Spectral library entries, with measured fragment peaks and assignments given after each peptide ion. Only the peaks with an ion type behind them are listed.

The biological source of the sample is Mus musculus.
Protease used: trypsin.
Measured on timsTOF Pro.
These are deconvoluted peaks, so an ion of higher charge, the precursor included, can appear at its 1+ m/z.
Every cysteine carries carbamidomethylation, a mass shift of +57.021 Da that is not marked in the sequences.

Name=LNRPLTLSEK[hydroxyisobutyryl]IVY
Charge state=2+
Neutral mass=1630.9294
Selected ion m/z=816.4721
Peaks
281.151 54 [y2] / 384.235 52 [b3] / 394.231 15 [y3] / 413.202 12 [SEK[hydroxyisobutyryl]-H2O internal] / 431.212 24 [SEK[hydroxyisobutyryl] internal] / 544.298 63 [LSEK[hydroxyisobutyryl] internal]
594.375 37 [b5] / 608.367 29 [y4] / 695.420 56 [b6] / 737.412 17 [y5] / 824.441 28 [y6] / 895.536 55 [b8]
1024.580 163 [b9] / 1210.718 89 [a10] / 1220.695 189 [b10-H2O] / 1238.709 893 [b10] / 1323.798 212 [a11] / 1333.784 147 [b11-H2O]
1351.792 1000 [b11] / 1422.862 91 [a12] / 1432.848 145 [b12-H2O] / 1450.863 643 [b12]
P(correct): 90%

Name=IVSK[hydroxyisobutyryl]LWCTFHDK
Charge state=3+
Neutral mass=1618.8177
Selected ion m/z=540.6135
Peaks
262.138 27 [y2] / 302.170 13 [SK[hydroxyisobutyryl] internal] / 404.177 12 [y6++] / 407.251 11 [b6++] / 496.314 18 [b4-H2O] / 497.223 21 [y7++]
546.267 27 [y4] / 601.331 13 [SK[hydroxyisobutyryl]LW internal] / 609.391 11 [b5-H2O] / 647.314 57 [y5] / 660.831 19 [y9++] / 744.868 28 [y11-H2O++]
807.354 28 [y6] / 993.416 24 [y7] / 1106.515 62 [y8] / 1390.660 64 [y10-NH3] / 1407.671 1000 [y10] / 1506.742 329 [y11]
1619.829 445 [parent]
P(correct): 90%

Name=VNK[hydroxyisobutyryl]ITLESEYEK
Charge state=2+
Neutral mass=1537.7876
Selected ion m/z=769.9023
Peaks
428.251 416 [b3] / 439.227 30 [y3] / 524.315 26 [b4-NH3] / 541.336 128 [b4] / 551.245 24 [y4-NH3] / 568.264 46 [y4]
642.395 26 [b5] / 655.301 53 [y5] / 720.367 52 [y11++] / 738.440 36 [b6-NH3] / 761.398 82 [parent-NH3++] / 784.339 174 [y6]
897.416 114 [y7] / 998.469 312 [y8] / 1093.537 27 [y9-H2O] / 1100.590 27 [b9] / 1111.552 148 [y9] / 1325.695 152 [y10]
1421.700 56 [y11-H2O] / 1538.796 1000 [parent]
P(correct): 90%

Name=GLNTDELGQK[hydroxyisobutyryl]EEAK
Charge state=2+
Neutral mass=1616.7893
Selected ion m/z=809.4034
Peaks
347.197 16 [y3] / 476.233 22 [y4] / 612.260 14 [b6-H2O] / 630.273 18 [b6] / 690.364 30 [y5] / 724.350 14 [y12++]
726.332 19 [b7-NH3] / 743.363 62 [b7] / 875.448 122 [y7] / 928.438 12 [b9] / 988.534 52 [y8] / 1117.588 11 [y9]
1232.602 14 [y10] / 1333.657 35 [y11] / 1400.656 11 [b12] / 1429.687 20 [y12-H2O] / 1617.806 1000 [parent]
P(correct): 90%

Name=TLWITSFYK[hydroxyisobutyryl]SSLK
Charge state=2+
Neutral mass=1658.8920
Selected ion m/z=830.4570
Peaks
215.139 26 [b2] / 272.176 82 [LW-CO internal] / 300.169 73 [LW internal] / 347.228 34 [y3] / 383.209 25 [b3-H2O] / 401.217 436 [b3]
434.260 108 [y4] / 486.310 31 [a4] / 496.288 26 [b4-H2O] / 514.300 218 [b4] / 587.357 26 [a5] / 597.335 64 [b5-H2O]
615.353 108 [b5] / 648.390 142 [y5] / 684.367 54 [b6-H2O] / 811.454 318 [y6] / 849.453 15 [b7] / 958.523 256 [y7]
1012.513 31 [b8] / 1045.555 528 [y8] / 1128.588 32 [y9-H2O] / 1146.601 1000 [y9] / 1259.688 382 [y10] / 1427.749 201 [y11-H2O]
1445.766 611 [y11]
P(correct): 90%